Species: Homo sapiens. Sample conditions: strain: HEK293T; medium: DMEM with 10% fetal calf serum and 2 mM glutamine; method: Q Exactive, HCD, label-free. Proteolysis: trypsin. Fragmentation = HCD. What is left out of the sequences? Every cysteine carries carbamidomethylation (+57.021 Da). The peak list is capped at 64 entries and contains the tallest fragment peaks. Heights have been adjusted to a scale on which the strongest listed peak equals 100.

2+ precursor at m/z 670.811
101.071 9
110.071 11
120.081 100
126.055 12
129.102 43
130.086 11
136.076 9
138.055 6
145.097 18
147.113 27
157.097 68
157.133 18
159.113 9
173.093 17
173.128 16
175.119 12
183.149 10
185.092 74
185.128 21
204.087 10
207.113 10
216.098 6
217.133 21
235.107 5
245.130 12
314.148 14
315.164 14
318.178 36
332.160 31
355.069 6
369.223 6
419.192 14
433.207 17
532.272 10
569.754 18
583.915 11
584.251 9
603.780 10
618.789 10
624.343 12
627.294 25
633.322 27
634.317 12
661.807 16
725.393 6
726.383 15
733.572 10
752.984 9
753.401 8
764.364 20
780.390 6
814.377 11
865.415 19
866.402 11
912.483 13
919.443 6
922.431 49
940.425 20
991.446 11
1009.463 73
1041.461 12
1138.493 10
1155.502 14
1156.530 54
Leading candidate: SPFSGTMTVDGNK
Estimated probability: 0.99
Calculated mass: 1339.6078 Da; Bond coverage: 11 of 12; Species: Homo sapiens; Neutral mass: 1339.607 Da; Residues the ladder does not order: G11-N12
Fragment matches: {"147.113": "y1 +K", "318.178": "y3 +GN", "433.207": "y4 +D", "532.272": "y5 +V", "633.322": "y6 +T", "764.364": "y7 +M", "865.415": "y8 +T", "922.431": "y9 +G", "1009.463": "y10 +S", "1156.530": "y11 +F", "627.294": "y12^2 +P", "185.092": "b2 +SP", "332.160": "b3 +F", "419.192": "b4 +S", "129.102": "y1-18", "130.086": "y1-17", "991.446": "y10-18", "618.789": "y12-17^2", "314.148": "b3-18", "157.097": "a2", "661.807": "p-18^2", "207.113": "internal FS-28", "217.133": "internal PF-28", "235.107": "internal FS", "245.130": "internal PF", "120.081": "imm(F)"}